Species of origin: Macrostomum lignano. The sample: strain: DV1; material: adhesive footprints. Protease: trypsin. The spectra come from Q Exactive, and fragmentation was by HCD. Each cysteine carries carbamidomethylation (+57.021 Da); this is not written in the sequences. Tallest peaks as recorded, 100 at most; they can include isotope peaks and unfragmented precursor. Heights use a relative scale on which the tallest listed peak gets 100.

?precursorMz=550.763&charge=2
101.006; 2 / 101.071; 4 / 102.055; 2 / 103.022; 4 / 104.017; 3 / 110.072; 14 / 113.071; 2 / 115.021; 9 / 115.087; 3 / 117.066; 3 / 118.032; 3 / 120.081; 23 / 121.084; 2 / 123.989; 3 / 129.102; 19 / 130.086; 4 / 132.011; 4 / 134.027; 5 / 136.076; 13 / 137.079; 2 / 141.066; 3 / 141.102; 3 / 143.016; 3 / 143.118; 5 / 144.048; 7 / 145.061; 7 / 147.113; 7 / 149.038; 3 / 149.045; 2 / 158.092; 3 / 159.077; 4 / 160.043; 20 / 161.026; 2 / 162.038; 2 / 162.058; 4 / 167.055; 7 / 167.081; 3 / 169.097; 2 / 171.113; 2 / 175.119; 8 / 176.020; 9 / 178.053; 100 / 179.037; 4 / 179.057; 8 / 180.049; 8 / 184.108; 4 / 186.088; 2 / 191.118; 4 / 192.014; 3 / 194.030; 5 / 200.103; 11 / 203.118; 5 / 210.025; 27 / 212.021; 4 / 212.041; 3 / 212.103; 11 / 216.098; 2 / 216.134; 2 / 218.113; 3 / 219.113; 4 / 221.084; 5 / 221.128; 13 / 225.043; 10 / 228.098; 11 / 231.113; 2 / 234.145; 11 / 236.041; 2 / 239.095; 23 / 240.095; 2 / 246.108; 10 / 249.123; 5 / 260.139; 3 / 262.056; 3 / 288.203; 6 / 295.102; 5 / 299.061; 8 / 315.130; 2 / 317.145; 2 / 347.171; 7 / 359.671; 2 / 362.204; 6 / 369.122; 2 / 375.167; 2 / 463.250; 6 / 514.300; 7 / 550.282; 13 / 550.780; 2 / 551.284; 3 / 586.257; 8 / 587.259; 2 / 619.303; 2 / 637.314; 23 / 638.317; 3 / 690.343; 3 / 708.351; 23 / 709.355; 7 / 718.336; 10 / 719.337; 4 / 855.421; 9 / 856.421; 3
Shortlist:
1) SGTFASSTGASK 99%
Elemental formula: C45H73N13O19 | Monoisotopic mass: 1099.5146 Da | Backbone bonds with an ion: 8 of 11 | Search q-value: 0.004 | Residues whose order the peaks leave open: S1-G2, G9-A10
Peak annotations:
- 117.066: a2
- 120.081: Imm-F
- 121.084: Imm-F isotope
- 129.102: y1-H2O
- 130.086: y1-NH3
- 145.061: b2
- 147.113: y1
- 216.098: internal GAS
- 216.134: y2-H2O
- 218.113: a3
- 228.098: b3-H2O
- 234.145: y2
- 246.108: b3
- 317.145: internal STGA
- 362.204: y4
- 375.167: b4-H2O
- 463.250: y5
- 619.303: y7-H2O
- 637.314: y7
- 638.317: y7 isotope
- 690.343: y8-H2O
- 708.351: y8
- 709.355: y8 isotope
- 855.421: y9
- 856.421: y9 isotope